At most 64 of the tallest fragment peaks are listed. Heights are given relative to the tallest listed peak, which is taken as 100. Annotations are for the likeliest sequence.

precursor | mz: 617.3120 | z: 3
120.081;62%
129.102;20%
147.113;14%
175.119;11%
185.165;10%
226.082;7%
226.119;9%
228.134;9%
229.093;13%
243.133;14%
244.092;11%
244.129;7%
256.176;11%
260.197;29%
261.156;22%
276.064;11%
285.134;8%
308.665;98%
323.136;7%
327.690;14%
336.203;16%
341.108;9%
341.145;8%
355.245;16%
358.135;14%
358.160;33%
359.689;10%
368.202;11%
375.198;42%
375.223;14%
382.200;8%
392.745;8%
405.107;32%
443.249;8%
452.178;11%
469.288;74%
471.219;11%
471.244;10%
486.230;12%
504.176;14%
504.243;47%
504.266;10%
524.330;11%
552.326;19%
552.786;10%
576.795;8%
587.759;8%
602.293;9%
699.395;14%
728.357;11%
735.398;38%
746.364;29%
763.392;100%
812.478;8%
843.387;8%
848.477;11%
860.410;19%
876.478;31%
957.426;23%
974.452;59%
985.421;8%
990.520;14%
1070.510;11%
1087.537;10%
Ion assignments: b2-17(2+) (120.08) | y1-18 (129.10) | y1 (147.11) | internal NE-18 (226.08) | internal LN (228.13) | internal NN (229.09) | internal EI (243.13) | internal NE (244.09) | y2-17 (244.13) | b2 (256.18) | y2 (261.16) | b5(2+) (308.67) | b3 (355.25) | internal NNE (358.14) | y3 (375.20) | b6(2+) (382.20) | b4 (469.29) | internal LNNE (471.22) | y4-18 (486.23) | y4 (504.24) | b5-64 (552.33) | b9(2+) (552.79) | b6-64 (699.40) | y6-18 (728.36) | a6 (735.40) | y6 (746.36) | b6 (763.39) | b7-64 (812.48) | y7-17 (843.39) | a7 (848.48) | y7 (860.41) | b7 (876.48) | y8-17 (957.43) | y8 (974.45) | b8 (990.52) | y9-17 (1070.51) | y9 (1087.54)
Best match: RVVNM[Oxidation]FLNNEIENNK
ID confidence: almost certain
Other possibilities: n/a
PTMs: oxidation on M5
Share of listed intensity explained: 73%
Cleavages seen: 12 of 14
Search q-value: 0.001
Measured neutral mass: 1848.914 Da
Order not shown by the fragments: R1-V2, E10-I11

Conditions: Digestion: trypsin. Run on Q Exactive.